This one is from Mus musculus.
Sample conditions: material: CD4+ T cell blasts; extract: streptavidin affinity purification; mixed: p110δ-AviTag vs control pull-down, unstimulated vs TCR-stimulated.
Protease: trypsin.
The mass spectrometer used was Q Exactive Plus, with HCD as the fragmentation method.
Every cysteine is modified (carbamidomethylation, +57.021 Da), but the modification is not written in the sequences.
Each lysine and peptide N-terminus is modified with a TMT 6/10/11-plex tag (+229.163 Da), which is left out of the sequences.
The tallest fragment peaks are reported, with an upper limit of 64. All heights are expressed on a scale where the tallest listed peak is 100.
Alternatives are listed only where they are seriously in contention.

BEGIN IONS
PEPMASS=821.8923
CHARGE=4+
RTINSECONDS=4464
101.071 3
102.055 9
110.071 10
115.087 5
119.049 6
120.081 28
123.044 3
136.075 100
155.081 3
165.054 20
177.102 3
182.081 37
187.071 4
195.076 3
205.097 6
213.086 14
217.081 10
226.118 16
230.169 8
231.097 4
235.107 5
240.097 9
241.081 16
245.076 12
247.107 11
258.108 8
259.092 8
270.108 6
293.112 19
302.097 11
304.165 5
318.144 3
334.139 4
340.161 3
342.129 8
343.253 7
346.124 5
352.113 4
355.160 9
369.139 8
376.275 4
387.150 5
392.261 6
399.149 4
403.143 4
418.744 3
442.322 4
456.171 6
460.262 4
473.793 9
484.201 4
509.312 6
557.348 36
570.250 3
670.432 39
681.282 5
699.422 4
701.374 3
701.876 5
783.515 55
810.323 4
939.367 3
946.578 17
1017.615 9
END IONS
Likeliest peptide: IVDILYATDEGFVIPDEGGPQEEQEEY
Estimated probability: 90%
Competing matches: -
Formula: C144[13C]4H219N30[15N]O53; Calculated monoisotopic mass: 3283.5499 Da; Error: -3.0 ppm; Explained intensity: 81%; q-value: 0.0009; Protein: Microtubule-associated protein RP/EB family member 1 (Mapre1, Q61166); Taxon: Mus musculus; Measured neutral mass: 3283.540 Da
Peak identities:
101.071	Q immonium
102.055	E immonium
120.081	F immonium
136.075	Y immonium
155.081	int(GP)
177.102	int(GF-CO)
182.081	y1
187.071	int(EG)
205.097	int(GF)
213.086	int(PD)
217.081	int(TD)
226.118	int(PQ)
230.169	tag ion
231.097	int(EE-CO)
235.107	int(YA)
240.097	int(QE-H2O)
241.081	int(EE-H2O)
245.076	int(DE)
258.108	int(QE)
259.092	int(EE)
293.112	y2-H2O
302.097	int(DEG)
304.165	int(GFV)
334.139	int(EGF)
340.161	int(GGPQ)
342.129	int(PDE)
343.253	b1
346.124	int(TDE)
355.160	int(PQE)
369.139	int(QEE-H2O)
387.150	int(QEE)
399.149	int(PDEG)
403.143	int(TDEG)
442.322	b2
456.171	int(PDEGG)
484.201	int(PQEE)
557.348	b3
670.432	b4
783.515	b5
946.578	b6
1017.615	b7